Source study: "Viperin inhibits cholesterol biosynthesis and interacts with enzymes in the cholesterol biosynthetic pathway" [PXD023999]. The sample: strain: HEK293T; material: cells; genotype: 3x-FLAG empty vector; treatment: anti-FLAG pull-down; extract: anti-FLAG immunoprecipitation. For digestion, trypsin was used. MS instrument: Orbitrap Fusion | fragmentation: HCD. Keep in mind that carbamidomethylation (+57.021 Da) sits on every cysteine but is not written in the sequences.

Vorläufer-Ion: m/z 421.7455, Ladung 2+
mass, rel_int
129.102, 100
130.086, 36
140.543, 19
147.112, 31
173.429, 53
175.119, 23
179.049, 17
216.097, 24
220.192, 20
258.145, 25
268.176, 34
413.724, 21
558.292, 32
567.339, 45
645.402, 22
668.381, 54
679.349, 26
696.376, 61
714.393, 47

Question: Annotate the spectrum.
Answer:
ion	m/z
y1	147.112
y5	558.292
y6	714.393
b5	567.339
b6	696.376
y1-H2O	129.102
y1-NH3	130.086
y2-H2O	258.145
b2-NH3	268.176
b6-NH3	679.349

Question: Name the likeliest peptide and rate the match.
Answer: KRPANEK, near certain, 98%

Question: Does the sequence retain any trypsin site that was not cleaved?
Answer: 1, on the C-terminal side of K1.

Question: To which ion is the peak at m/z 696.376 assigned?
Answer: The peak at m/z 696.376 is the ion b6, which here means the first 6 residues (KRPANE), charge 1+.